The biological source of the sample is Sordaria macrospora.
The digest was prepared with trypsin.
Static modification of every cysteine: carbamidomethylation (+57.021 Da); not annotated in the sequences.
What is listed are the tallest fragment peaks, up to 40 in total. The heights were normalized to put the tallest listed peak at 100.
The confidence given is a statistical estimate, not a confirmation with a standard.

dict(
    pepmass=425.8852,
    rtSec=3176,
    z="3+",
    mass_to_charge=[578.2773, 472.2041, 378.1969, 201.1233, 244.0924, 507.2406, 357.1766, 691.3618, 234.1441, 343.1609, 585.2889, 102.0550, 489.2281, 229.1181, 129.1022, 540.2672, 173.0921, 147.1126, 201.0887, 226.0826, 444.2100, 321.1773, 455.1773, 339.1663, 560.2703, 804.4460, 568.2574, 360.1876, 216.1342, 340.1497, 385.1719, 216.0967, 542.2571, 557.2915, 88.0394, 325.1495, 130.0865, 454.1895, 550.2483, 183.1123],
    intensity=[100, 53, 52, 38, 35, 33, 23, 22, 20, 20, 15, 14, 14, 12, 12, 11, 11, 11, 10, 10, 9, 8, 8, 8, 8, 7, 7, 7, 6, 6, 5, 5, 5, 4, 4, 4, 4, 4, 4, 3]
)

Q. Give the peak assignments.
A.
147.1126: y1+
234.1441: y2+
321.1773: y3+
378.1969: y4+
507.2406: y5+
578.2773: y6+
691.3618: y7+
804.4460: y8+
229.1181: b2+
343.1609: b3+
472.2041: b4+
585.2889: b5+
129.1022: y1-H2O+
130.0865: y1-NH3+
216.1342: y2-H2O+
360.1876: y4-H2O+
489.2281: y5-H2O+
560.2703: y6-H2O+
325.1495: b3-H2O+
454.1895: b4-H2O+
455.1773: b4-NH3+
568.2574: b5-NH3+
88.0394: a1+
201.1233: a2+
444.2100: a4+
557.2915: a5+
173.0921: internal AE-CO
201.0887: internal AE
216.0967: internal NE-CO
226.0826: internal NE-H2O
244.0924: internal NE
339.1663: internal LNE-H2O
357.1766: internal LNE
102.0550: immonium E

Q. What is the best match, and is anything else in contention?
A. DLNELIAEGSSK [0.99]

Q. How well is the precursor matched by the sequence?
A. m/z calculated: 425.8857. Resulting error: -1.3 ppm.

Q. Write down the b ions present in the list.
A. b2, b3, b4 and b5.

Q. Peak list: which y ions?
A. y1, y2, y3, y4, y5, y6, y7 and y8.